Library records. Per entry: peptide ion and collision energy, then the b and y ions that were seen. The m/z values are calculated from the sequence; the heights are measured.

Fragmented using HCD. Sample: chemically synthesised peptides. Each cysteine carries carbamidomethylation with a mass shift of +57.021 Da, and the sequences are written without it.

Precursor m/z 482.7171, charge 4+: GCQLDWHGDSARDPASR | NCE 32
[175.119,21] [y1]
[218.059,39] [b2]
[262.151,4] [y2]
[346.118,9] [b3]
[386.707,4] [y7^2+]
[390.187,35] [y11^3+]
[430.241,88] [y4]
[452.213,75] [y12^3+]
[459.202,5] [b4]
[487.736,10] [y9^2+]
[490.555,42] [y13^3+]
[516.247,100] [y10^2+]
[528.250,66] [y14^3+]
[570.936,26] [y15^3+]
[584.776,66] [y11^2+]
[677.816,26] [y12^2+]
[735.329,40] [y13^2+]
[791.871,6] [y14^2+]

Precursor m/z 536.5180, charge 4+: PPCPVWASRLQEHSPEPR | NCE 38
[175.119,20] [y1]
[195.113,4] [b2]
[249.637,15] [y4^2+]
[272.172,100] [y2]
[293.153,3] [y5^2+]
[355.143,11] [b3]
[401.214,6] [y3]
[452.196,2] [b4]
[469.576,2] [y12^3+]
[498.267,58] [y4]
[520.258,8] [b13^3+]
[526.261,4] [b9^2+]
[549.268,5] [b14^3+]
[551.265,12] [b5]
[585.299,26] [y5]
[596.976,7] [y15^3+]
[646.832,14] [b11^2+]
[668.342,6] [y11^2+]
[703.860,18] [y12^2+]
[711.353,37] [b12^2+]
[722.358,6] [y6]
[737.344,3] [b6]
[779.883,6] [b13^2+]
[796.900,35] [y13^2+]
[808.381,2] [b7]
[823.399,2] [b14^2+]
[846.434,10] [y14^2+]
[851.401,3] [y7]
[894.961,38] [y15^2+]
[974.976,4] [y16^2+]
[979.459,2] [y8]

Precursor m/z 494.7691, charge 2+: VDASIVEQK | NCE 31
[147.113,54] [y1]
[215.103,96] [b2]
[275.171,24] [y2]
[286.140,21] [b3]
[404.214,20] [y3]
[486.256,35] [b5]
[503.282,58] [y4]
[616.366,35] [y5]
[703.398,48] [y6]
[774.436,100] [y7]
[889.463,80] [y8]

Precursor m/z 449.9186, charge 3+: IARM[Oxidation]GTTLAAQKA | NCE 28
[185.128,9] [b2]
[209.126,2] [y4^2+]
[218.150,31] [y2]
[244.645,8] [y5^2+]
[273.147,1] [b5^2+]
[301.187,8] [y6^2+]
[323.671,5] [b6^2+]
[341.230,2] [b3]
[346.208,12] [y3]
[374.195,13] [b7^2+]
[417.246,54] [y4]
[430.737,5] [b8^2+]
[430.745,5] [y9^2+]
[466.255,3] [b9^2+]
[488.283,100] [y5]
[501.774,1] [b10^2+]
[545.286,4] [b5]
[582.314,9] [y11^2+]
[601.367,24] [y6]
[617.832,20] [y12^2+]
[646.334,12] [b6]
[702.414,10] [y7]
[747.382,40] [b7]
[803.462,1] [y8]
[860.466,7] [b8]
[931.503,1] [b9]
[1002.540,1] [b10]

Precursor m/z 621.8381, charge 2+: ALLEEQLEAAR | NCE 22
[175.119,10] [y1]
[185.128,50] [b2]
[246.156,12] [y2]
[298.213,29] [b3]
[317.193,26] [y3]
[344.193,1] [y6^2+]
[408.714,2] [y7^2+]
[427.255,20] [b4]
[446.236,32] [y4]
[473.235,4] [y8^2+]
[529.777,100] [y9^2+]
[556.298,11] [b5]
[559.320,26] [y5]
[586.320,10] [y10^2+]
[684.356,10] [b6]
[687.378,30] [y6]
[797.440,11] [b7]
[816.421,52] [y7]
[926.483,8] [b8]
[945.464,61] [y8]
[997.520,5] [b9]
[1058.548,38] [y9]
[1068.557,4] [b10]

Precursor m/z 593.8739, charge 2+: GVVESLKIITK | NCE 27
[147.113,15] [y1]
[157.097,17] [b2]
[248.160,24] [y2]
[256.166,20] [b3]
[357.213,5] [b7^2+]
[361.245,8] [y3]
[385.208,5] [b4]
[401.773,4] [y7^2+]
[466.295,16] [y8^2+]
[472.240,3] [b5]
[474.329,11] [y4]
[515.829,100] [y9^2+]
[520.821,2] [b10^2+]
[565.363,6] [y10^2+]
[585.324,5] [b6]
[602.424,12] [y5]
[713.419,3] [b7]
[715.508,11] [y6]
[802.540,40] [y7]
[826.503,12] [b8]
[931.582,54] [y8]
[939.587,19] [b9]
[1030.651,32] [y9]
[1040.635,9] [b10]

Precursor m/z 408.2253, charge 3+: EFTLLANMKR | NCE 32
[152.111,2] [y2^2+]
[175.119,34] [y1]
[274.652,17] [y4^2+]
[277.118,3] [b2]
[303.214,15] [y2]
[310.171,45] [y5^2+]
[366.713,59] [y6^2+]
[423.255,15] [y7^2+]
[434.254,24] [y3]
[473.779,4] [y8^2+]
[548.297,60] [y4]
[619.334,100] [y5]
[732.419,61] [y6]
[845.503,5] [y7]

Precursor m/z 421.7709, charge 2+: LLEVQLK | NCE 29
[147.113,7] [y1]
[227.175,22] [b2]
[244.166,2] [y4^2+]
[260.197,8] [y2]
[356.218,2] [b3]
[365.229,3] [y6^2+]
[388.255,7] [y3]
[487.324,19] [y4]
[583.345,2] [b5]
[616.366,100] [y5]
[729.451,40] [y6]

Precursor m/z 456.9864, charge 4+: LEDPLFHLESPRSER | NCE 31
[175.119,12] [y1]
[243.134,11] [b2]
[322.677,4] [y5^2+]
[358.161,4] [b3]
[366.193,11] [y6^2+]
[370.860,9] [y9^3+]
[391.194,4] [y3]
[419.883,12] [y10^3+]
[430.715,4] [y7^2+]
[457.577,19] [y11^3+]
[487.257,25] [y8^2+]
[489.928,100] [y12^3+]
[528.271,30] [y13^3+]
[547.779,4] [b9^2+]
[555.786,62] [y9^2+]
[571.285,11] [y14^3+]
[629.320,72] [y10^2+]
[685.862,30] [y11^2+]
[734.389,26] [y12^2+]

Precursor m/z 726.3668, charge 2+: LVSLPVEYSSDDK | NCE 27
[147.113,1] [y1]
[213.160,25] [b2]
[262.140,2] [y2]
[300.192,23] [b3]
[413.276,3] [b4]
[464.199,2] [y4]
[520.233,25] [y9^2+]
[551.231,4] [y5]
[576.775,4] [y10^2+]
[714.294,5] [y6]
[843.337,6] [y7]
[942.405,4] [y8]
[1039.458,100] [y9]
[1152.542,6] [y10]
[1239.574,45] [y11]
[1338.642,1] [y12]

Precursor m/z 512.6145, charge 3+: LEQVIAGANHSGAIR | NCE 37
[175.119,24] [y1]
[243.134,42] [b2]
[288.203,3] [y2]
[320.680,19] [y6^2+]
[359.240,3] [y3]
[371.193,32] [b3]
[377.701,16] [y7^2+]
[413.220,10] [y8^2+]
[416.262,25] [y4]
[441.731,55] [y9^2+]
[470.261,6] [b4]
[477.249,100] [y10^2+]
[503.294,65] [y5]
[533.791,46] [y11^2+]
[583.325,9] [y12^2+]
[640.353,37] [y6]
[647.355,1] [y13^2+]
[754.395,29] [y7]
[825.433,13] [y8]
[882.454,61] [y9]
[953.491,85] [y10]
[1066.575,33] [y11]
[1165.644,4] [y12]

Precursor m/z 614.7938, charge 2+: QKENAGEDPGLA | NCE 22
[203.139,19] [y2]
[357.213,100] [y4]
[500.246,15] [b4]
[513.728,32] [b10^2+]
[570.270,89] [b11^2+]
[872.374,80] [b8]
[1026.449,42] [b10]

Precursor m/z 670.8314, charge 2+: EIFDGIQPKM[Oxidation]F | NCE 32
[166.086,4] [y1]
[243.134,25] [b2]
[313.122,30] [y2]
[390.202,2] [b3]
[441.217,16] [y3]
[505.229,2] [b4]
[538.269,100] [y4]
[549.768,1] [y9^2+]
[562.251,7] [b5]
[666.328,9] [y5]
[675.335,3] [b6]
[779.412,2] [y6]
[803.393,1] [b7]
[836.433,11] [y7]
[951.460,11] [y8]
[1098.529,12] [y9]

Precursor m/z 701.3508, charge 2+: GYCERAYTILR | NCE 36
[175.119,100] [y1]
[221.092,10] [b2]
[288.203,12] [y2]
[381.123,12] [b3]
[401.287,8] [y3]
[446.772,30] [y7^2+]
[450.687,1] [b7^2+]
[501.211,4] [b8^2+]
[502.335,18] [y4]
[510.165,2] [b4]
[511.293,9] [y8^2+]
[591.308,7] [y9^2+]
[665.398,30] [y5]
[666.266,13] [b5]
[736.435,52] [y6]
[737.304,7] [b6]
[900.367,12] [b7]
[1001.415,38] [b8]
[1114.499,32] [b9]
[1227.583,21] [b10]